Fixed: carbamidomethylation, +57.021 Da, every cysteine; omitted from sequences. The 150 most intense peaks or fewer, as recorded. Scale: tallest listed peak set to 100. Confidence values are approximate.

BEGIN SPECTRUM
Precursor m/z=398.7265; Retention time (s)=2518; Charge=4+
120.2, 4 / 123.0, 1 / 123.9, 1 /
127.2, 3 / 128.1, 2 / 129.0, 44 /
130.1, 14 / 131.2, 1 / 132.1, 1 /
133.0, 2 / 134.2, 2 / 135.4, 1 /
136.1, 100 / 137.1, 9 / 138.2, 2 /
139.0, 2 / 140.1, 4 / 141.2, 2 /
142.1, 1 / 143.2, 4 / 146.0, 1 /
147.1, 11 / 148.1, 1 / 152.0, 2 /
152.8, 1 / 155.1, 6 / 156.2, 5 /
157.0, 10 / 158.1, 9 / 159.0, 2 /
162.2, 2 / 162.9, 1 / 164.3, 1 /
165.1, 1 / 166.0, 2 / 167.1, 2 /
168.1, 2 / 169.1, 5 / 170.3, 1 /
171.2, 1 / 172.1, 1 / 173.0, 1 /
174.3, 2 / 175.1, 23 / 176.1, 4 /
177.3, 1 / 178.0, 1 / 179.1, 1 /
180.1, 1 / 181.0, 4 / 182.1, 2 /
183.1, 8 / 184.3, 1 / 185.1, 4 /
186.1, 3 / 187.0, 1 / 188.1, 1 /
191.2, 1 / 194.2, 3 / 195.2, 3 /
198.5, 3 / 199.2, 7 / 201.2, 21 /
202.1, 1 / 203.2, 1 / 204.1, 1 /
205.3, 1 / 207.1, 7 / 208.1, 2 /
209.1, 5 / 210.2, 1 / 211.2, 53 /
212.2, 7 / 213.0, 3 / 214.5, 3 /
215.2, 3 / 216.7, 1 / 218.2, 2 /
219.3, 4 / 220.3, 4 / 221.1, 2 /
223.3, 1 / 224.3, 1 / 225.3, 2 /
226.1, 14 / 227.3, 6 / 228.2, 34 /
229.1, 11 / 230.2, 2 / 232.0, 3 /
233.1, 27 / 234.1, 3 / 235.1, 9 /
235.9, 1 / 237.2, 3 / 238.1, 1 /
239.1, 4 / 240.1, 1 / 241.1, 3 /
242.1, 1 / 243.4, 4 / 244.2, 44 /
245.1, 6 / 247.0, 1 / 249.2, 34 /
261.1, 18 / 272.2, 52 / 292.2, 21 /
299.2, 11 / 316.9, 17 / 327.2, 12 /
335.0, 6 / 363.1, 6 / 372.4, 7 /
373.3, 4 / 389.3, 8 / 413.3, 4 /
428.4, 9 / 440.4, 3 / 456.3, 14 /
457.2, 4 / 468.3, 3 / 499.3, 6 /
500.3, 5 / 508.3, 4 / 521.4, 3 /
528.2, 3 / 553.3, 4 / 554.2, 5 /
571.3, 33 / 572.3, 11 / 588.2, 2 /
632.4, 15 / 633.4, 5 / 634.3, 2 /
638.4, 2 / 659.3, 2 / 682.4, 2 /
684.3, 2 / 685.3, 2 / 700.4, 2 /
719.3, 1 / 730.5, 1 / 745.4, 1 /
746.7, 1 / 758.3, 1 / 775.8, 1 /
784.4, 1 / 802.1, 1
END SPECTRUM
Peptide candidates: {"ARVEDIYLPYKPK": "99%"}
Formula: C75H118N18O20; Precursor error: -0.1 ppm; Intensity explained: 41%; Bond coverage: 9 of 12; Observed mass: 1590.877 Da
Fragment ions:
y1-H2O: 129.0
imm Y: 136.1
y1: 147.1
y2-H2O: 226.1
b2: 228.2
y2: 244.2
y6+++: 249.2
a3: 299.2
y5++: 316.9
b3: 327.2
y3: 372.4
b4: 456.3
b4 isotope: 457.2
b5: 571.3
b5 isotope: 572.3
y5: 632.4

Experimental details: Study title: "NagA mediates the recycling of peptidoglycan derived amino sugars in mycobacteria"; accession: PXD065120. In terms of species, the sample is from Mycolicibacterium smegmatis. Recorded for this sample: material: whole cells; medium: Middlebrook 7H9; time: mid-exponential phase (OD600 0.8); genotype: wild type. The digest was prepared with trypsin. MS instrument: Orbitrap Fusion. The fragment scans are low resolution (about ±0.5 m/z).